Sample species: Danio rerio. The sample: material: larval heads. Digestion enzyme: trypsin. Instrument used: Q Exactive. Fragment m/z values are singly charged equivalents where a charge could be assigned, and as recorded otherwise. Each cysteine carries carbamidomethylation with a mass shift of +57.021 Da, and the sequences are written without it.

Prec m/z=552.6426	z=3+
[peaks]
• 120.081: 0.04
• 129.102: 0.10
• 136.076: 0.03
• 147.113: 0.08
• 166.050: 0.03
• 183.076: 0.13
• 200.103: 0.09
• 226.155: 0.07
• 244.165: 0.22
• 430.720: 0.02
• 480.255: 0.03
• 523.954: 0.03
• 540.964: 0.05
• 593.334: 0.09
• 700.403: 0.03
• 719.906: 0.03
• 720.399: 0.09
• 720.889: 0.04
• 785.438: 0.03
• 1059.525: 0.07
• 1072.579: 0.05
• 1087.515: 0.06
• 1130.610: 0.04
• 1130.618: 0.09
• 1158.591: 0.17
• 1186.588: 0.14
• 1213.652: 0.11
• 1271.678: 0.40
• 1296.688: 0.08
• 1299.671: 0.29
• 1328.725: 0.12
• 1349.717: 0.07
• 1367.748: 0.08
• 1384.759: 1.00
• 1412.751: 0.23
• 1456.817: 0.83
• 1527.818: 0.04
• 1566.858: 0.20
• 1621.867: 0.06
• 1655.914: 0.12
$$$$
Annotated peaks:
mz,ion
147.113,y1
244.165,y2
1186.588,b10
1299.671,b11
1412.751,b12
129.102,y1-H2O
226.155,y2-H2O
1158.591,a10
1271.678,a11
1384.759,a12
1655.914,parent
ID: QSERETELRGLLPK
Reliability: 35%
Close rivals: KLQENALLITHIPK and a calcium ion in place of two protons (+37.947 Da), position not fixed by the fragments, probability 15%; anything else, probability 50%
More than one sequence is compatible with the scan.
Precursor neutral mass: 1654.906 Da